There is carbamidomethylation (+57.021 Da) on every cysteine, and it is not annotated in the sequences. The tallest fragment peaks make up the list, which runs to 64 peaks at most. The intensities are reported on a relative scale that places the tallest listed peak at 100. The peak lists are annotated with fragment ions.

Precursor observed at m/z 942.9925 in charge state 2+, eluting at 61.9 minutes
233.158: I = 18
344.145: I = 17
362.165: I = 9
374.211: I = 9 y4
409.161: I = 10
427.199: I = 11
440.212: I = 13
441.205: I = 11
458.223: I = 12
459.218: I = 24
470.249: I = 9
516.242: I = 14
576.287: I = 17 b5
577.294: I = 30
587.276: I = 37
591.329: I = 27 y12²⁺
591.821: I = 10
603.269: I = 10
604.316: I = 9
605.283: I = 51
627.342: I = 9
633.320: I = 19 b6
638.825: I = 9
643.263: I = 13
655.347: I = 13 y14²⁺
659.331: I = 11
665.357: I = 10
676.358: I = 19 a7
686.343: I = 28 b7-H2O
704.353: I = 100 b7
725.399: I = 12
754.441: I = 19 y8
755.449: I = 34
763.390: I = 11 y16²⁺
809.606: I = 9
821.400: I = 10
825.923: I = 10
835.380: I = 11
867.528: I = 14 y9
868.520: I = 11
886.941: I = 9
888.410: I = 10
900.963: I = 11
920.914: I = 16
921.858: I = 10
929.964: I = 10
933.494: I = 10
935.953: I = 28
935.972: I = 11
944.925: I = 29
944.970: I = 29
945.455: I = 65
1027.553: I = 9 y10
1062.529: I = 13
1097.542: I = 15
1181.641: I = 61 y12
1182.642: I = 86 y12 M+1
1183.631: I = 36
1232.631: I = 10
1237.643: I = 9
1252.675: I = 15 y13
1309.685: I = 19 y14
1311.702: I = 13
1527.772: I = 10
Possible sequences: {"LFVSEGAPGCLPVLAAAGR": "90%"}
Modified residues: only the fixed ones; Chemical formula: C84H137N23O24S; Intensity explained: 37%; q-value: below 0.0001; Order not shown by the fragments: L1-V3, S4-E5, P8-G9, P12-A15, A16-R19

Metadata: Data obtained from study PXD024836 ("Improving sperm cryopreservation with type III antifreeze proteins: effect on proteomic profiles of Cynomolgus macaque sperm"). The peptides result from digestion with trypsin. Which instrument? timsTOF Pro.